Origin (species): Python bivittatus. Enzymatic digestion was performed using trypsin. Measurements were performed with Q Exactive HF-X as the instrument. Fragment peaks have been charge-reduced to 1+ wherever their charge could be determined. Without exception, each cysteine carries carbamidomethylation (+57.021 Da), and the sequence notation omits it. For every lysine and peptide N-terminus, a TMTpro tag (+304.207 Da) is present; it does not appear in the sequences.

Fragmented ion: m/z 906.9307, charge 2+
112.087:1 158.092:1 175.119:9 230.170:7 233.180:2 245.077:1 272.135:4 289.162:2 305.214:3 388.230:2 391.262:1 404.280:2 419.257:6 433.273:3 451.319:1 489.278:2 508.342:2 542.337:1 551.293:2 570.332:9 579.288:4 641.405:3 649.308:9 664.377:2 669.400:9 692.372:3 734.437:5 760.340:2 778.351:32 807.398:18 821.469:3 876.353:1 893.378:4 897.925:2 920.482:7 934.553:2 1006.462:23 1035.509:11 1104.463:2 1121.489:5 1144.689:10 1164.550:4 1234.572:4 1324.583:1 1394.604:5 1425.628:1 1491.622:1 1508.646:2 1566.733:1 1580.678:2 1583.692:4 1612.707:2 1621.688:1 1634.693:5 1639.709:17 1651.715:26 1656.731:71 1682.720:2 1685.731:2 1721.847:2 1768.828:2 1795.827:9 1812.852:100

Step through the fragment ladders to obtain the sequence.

At charge 2+, a precursor m/z of 906.9307 gives a neutral mass of 1811.847 Da.

y ladder as read from the C-terminus, with water plus a proton (19.018) as the base:
y1 175.119: +156.101 = R
y2 289.162: +114.043 = N
y3 388.230: +99.068 = V
y4 489.278: +101.048 = T
y5 649.308: +160.030 = C(+57.02)
y6 778.351: +129.043 = E
y7 893.378: +115.027 = D
y8 1006.462: +113.084 = L/I
y9 1121.489: +115.027 = D
y10 1234.572: +113.083 = L/I
y11 1394.604: +160.032 = C(+57.02)
Difference between MH+ and the last y ion: 418.25 = N with the terminal +304.21

In the b series, reading runs from the N-terminus and begins at a proton (1.007):
b1 419.257: +418.250 = N with the terminal +304.21
b2 579.288: +160.031 = C(+57.02)
b3 692.372: +113.084 = L/I
b4 807.398: +115.026 = D
b5 920.482: +113.084 = L/I
b6 1035.509: +115.027 = D
b7 1164.550: +129.041 = E
b8 1324.583: +160.033 = C(+57.02)
b9 1425.628: +101.045 = T
Delta (MH+ - H2O - last b): 369.22 = a stretch that the mass alone does not identify

The peptide comes out as NCLDIDECTVNR, calculated mass 1811.847 Da. Note that the steps do not separate L from I.

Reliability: high
Ion assignments: y1 at 175.12; y2 at 289.16; y3 at 388.23; y4 at 489.28; y5 at 649.31; y6 at 778.35; y7 at 893.38; y8 at 1006.46; y9 at 1121.49; y10 at 1234.57; y11 at 1394.60; b1 at 419.26; b2 at 579.29; b3 at 692.37; b4 at 807.40; b5 at 920.48; b6 at 1035.51; b7 at 1164.55; b8 at 1324.58; b9 at 1425.63; y1-NH3 at 158.09; y2-NH3 at 272.14; y6-H2O at 760.34; y7-NH3 at 876.35; y9-NH3 at 1104.46; a1 at 391.26; a2 at 551.29; a3 at 664.38; p-H2O^2+ at 897.93; p at 1812.85; immonium R-NH3 at 112.09; intact tag at 305.21